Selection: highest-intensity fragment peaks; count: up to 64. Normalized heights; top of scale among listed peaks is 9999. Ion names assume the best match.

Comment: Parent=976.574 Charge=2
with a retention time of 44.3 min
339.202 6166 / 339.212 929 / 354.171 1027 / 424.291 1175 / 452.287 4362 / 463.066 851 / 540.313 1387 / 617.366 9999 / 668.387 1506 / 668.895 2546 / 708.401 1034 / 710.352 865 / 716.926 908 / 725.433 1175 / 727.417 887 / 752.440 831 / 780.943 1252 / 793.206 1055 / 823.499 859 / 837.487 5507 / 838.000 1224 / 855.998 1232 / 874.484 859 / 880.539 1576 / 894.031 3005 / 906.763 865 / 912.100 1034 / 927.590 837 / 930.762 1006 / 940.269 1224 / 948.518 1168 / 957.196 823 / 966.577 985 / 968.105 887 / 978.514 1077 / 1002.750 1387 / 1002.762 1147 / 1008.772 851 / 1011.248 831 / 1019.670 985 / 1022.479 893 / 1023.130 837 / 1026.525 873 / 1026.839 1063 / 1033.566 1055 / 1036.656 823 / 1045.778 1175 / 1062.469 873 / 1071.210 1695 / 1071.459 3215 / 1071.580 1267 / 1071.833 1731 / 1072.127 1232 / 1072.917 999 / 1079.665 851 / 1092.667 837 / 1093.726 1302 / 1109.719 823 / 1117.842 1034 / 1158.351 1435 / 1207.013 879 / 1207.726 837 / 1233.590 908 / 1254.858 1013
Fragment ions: 617.37 y5; 856.00 y16(2+); 540.31 b6; 966.58 b10; 1079.67 b11 +L; 1207.73 b13 +GA; 668.39 b14(2+) +Q; 716.93 b15(2+) +P; 780.94 b16(2+) +Q; 837.49 b17(2+) +L; 894.03 b18(2+) +I; 708.40 b15-NH3(2+); 339.20 PQL internal; 452.29 PQLI internal
Best match: VAALGQKQGILGAQPQLIF (confidence 99%)
Molecular formula: C90H150N24O24; Calculated monoisotopic mass: 1951.1255 Da; Share of listed intensity explained: 41%; Bond coverage: 10 of 18; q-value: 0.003; Protein's organism: Mus musculus

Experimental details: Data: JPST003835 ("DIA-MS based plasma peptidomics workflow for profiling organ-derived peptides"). In terms of species, the sample is from Mus musculus. The study builds a DIA-MS peptidomics workflow for mouse plasma, using organ-derived peptides to make empirical spectral libraries. Peptide extracts from plasma and eleven organs were acquired by DDA and DIA, used to build libraries, and then applied to plasma DIA data. Sample conditions: material: cerebellum; extract: endogenous peptide extract. Was there a digestion step? No, the peptides were measured without protease treatment. These spectra were measured on timsTOF HT.